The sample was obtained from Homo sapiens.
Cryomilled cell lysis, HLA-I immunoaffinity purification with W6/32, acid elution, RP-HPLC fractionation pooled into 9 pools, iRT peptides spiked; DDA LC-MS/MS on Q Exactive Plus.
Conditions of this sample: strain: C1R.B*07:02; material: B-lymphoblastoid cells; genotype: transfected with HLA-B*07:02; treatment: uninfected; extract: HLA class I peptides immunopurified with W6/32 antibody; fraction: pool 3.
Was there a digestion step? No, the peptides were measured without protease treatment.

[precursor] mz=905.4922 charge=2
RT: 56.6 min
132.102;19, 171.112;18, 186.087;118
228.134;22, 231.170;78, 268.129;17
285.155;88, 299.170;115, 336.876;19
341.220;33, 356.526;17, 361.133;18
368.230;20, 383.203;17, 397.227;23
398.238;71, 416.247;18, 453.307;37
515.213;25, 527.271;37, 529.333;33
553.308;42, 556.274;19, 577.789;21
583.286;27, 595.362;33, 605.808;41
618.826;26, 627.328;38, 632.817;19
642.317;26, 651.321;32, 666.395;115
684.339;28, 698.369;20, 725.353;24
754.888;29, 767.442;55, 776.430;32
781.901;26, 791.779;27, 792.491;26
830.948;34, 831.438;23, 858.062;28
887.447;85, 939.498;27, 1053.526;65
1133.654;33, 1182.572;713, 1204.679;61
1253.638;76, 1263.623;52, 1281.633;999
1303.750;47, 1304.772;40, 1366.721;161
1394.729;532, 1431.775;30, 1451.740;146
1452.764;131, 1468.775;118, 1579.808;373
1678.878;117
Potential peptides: {"APREVLTGNDEVIGQVL": "very strong"}
Mods: none
Formula: C78H132N22O27
Theoretical neutral mass: 1808.9632 Da
Precursor mass error: +3.7 ppm
Matched intensity: 75%
Bonds covered: 10 of 16
Protein match: V-type proton ATPase subunit S1 (ATP6AP1, Q15904)
Measured neutral mass: 1808.970 Da
Order not shown by the fragments: A1-V5, G8-D10
Ions assigned: 132.102 [y1] | 231.170 [y2] | 416.247 [y4] | 529.333 [y5] | 553.308 [b5] | 666.395 [b6] | 767.442 [b7] | 1053.526 [b10] | 527.271 [b10++] | 1182.572 [b11] | 1281.633 [b12] | 1394.729 [b13] | 1451.740 [b14] | 1579.808 [b15] | 1678.878 [b16] | 341.220 [y3-H2O] | 398.238 [y4-H2O] | 583.286 [b11-NH3++] | 1263.623 [b12-H2O] | 632.817 [b12-NH3++] | 781.901 [b15-NH3++] | 830.948 [b16-H2O++] | 831.438 [b16-NH3++] | 1253.638 [a12] | 171.112 [int IG] | 186.087 [int GQ] | 228.134 [int QV] | 285.155 [int GQV] | 299.170 [int IGQ] | 383.203 [int PRE]